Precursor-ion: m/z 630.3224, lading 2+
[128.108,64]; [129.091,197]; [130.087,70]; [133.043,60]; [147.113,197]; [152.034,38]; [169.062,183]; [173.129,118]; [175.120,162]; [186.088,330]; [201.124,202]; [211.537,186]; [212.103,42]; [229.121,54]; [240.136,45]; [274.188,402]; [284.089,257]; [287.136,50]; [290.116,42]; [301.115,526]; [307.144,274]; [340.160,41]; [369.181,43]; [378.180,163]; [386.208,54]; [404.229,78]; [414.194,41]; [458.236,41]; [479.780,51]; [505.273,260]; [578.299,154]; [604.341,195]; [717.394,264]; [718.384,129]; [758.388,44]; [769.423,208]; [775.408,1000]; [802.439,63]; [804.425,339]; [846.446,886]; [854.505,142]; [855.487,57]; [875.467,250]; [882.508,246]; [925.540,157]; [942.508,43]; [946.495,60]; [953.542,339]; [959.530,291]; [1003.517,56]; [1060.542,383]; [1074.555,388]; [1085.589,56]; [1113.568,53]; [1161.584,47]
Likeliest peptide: GQDLAGNVTGTAR
Assignment confidence: 99%
Elemental formula: C50H86N18O20
Monoisotopic mass: 1258.6266 Da
Mass error: +2.9 ppm
Share of listed intensity explained: 51%
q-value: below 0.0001
Protein match: Translocation and assembly module TamB C-terminal domain-containing protein (BruAb1_0049, Q57FW7)
Taxon: Brucella abortus
Observed mass: 1258.630 Da
Order not shown by the fragments: G1-Q2, G10-A12
Fragment assignments: 169.062: b2-NH3 | 173.129: int(VT-CO) | 175.120: y1 | 186.088: b2 | 201.124: int(VT) | 284.089: b3-NH3 | 301.115: b3 | 404.229: y4 | 414.194: b4 | 505.273: y5 | 604.341: y6 | 718.384: y7 | 758.388: y8-NH3 | 775.408: y8 | 846.446: y9 | 942.508: y10-NH3 | 959.530: y10 | 1074.555: y11
Probably mixed in: VSDRPTLIAC[+57.0215]K/2 at m/z 630.34, with 147.113: y1 | 307.144: y2 | 378.180: y3 | 458.236: b4 | 769.423: b7 | 882.508: b8 | 953.542: b9 | 1113.568: b10

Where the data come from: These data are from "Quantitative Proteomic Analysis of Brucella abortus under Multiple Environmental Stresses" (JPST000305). organism=Brucella abortus. Sample details: strain: 104-M; material: cells. Digestion enzyme: trypsin. Spectra from Q Exactive.